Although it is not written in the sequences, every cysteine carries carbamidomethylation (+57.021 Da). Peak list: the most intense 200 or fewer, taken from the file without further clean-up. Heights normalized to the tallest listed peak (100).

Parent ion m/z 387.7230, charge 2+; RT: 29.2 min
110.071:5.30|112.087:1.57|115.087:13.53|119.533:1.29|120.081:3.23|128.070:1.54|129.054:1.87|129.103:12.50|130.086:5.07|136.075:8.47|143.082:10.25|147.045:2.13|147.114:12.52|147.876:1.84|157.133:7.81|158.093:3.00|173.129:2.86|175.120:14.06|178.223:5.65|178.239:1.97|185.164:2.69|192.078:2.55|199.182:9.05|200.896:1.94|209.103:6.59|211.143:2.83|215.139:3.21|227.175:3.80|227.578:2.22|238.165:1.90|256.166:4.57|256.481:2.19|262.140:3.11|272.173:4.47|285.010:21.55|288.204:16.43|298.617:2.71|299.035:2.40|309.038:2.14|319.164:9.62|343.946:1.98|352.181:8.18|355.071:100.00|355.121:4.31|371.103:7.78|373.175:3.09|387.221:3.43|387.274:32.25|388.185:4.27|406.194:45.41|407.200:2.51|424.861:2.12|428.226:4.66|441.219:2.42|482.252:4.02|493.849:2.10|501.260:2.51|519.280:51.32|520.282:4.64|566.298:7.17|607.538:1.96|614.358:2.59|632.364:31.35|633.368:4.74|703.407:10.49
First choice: AAILSGDK
Certainty: firm
Mods: none | Calculated mass: 773.4283 Da | Mass error: +4.0 ppm | Share of listed intensity explained: 41% | Cleavages seen: 7 of 7 | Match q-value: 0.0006 | Protein: Heat shock cognate 71 kDa protein (Hspa8, P63017) | Location: 377-384 | Taxon: Mus musculus
Fragment ions: a2 at 115.087, y1-H2O at 129.103, y1-NH3 at 130.086, b2 at 143.082, y1 at 147.114, b3 at 256.166, y2 at 262.140, y3 at 319.164, internal LSGD at 373.175, y4-H2O at 388.185, y4 at 406.194, y4 isotope at 407.200, y5 at 519.280, y5 isotope at 520.282, y6-H2O at 614.358, y6 at 632.364, y6 isotope at 633.368, y7 at 703.407

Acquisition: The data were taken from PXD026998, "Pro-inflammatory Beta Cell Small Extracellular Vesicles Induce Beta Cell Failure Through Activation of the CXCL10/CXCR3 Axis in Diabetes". Organism(s): Mus musculus. The peptides result from digestion with trypsin. These are HCD spectra acquired on Orbitrap Fusion Lumos.